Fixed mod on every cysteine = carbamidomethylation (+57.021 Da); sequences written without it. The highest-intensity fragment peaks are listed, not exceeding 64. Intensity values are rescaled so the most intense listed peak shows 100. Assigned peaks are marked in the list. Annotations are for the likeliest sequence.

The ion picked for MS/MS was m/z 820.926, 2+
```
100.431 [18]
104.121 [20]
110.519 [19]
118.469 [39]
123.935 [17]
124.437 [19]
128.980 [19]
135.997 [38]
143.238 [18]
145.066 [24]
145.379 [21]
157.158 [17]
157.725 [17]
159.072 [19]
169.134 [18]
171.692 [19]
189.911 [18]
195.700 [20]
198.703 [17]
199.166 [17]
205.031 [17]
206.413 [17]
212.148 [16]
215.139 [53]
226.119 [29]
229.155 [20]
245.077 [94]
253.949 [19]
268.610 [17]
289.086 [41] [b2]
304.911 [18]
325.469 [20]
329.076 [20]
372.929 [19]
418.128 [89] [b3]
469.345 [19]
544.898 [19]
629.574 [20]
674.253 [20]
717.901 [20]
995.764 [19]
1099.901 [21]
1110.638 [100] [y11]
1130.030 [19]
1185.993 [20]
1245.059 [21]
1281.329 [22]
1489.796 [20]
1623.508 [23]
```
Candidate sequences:
1) [+42.0106]-MDELPNGNGAALLKR (confidence 0.60)
2) another sequence or form (confidence 0.40)
Neutral mass: 1639.837 Da

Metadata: Species sampled: Mus musculus. Protease: trypsin. Acquired on Q Exactive HF. Fragment peaks have been charge-reduced to 1+ wherever their charge could be determined.